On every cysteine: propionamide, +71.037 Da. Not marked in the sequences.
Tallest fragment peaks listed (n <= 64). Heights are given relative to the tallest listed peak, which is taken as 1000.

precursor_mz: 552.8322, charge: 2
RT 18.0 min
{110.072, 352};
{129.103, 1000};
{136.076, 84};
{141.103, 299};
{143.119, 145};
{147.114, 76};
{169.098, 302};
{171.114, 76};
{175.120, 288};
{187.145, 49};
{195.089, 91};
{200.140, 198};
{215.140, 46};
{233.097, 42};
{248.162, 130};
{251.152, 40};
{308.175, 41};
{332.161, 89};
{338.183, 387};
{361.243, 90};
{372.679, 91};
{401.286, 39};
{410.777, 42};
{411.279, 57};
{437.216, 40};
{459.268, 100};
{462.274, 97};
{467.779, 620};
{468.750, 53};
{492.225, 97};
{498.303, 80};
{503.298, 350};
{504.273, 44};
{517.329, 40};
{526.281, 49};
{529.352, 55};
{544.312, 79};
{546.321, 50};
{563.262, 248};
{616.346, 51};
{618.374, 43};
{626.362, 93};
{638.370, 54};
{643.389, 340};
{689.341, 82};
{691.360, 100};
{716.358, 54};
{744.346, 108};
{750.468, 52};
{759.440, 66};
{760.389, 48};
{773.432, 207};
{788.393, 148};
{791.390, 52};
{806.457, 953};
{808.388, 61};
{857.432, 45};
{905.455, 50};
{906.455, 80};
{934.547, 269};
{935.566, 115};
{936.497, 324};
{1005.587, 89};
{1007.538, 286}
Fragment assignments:
ion	m/z
y1 +R	175.120
y3 +LL	401.286
y4 +Q	529.352
y5 +N	643.389
y6 +Y	806.457
y7 +K	934.547
y7++	467.779
y8 +A	1005.587
y8++	503.298
b2 +VA	171.114
b4 +KY	462.274
y5-NH3	626.362
y7-NH3++	459.268
a2	143.119
precursor-NH3++	544.312
imm(Y)	136.076
Rank 1: VAKYNQLLR
Confidence: almost certain
Other candidates: none close
Molecular formula: C50H85N15O13
Bond coverage: 7 of 8
Precursor neutral mass: 1103.650 Da
Order not fixed by the main ion series: none
Looks chimeric with: HGLKVTLVDKAAMDR/3 at m/z 551.98, with b2 195.089, b3 308.175, y4 492.225, y5 563.262, y6 691.360, y8 905.455

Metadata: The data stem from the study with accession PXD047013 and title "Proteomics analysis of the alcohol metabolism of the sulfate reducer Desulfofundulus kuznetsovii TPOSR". The sample is from Desulfofundulus sp. TPOSR. Recorded for this sample: strain: TPOSR (DSM 110707); genome: GCF_011393055.1; material: cells; treatment: lactate (20 mM) as electron donor; time: mid-exponential phase. Proteins were cut into peptides with trypsin. MS/MS on Orbitrap Exploris 480, fragmentation by HCD.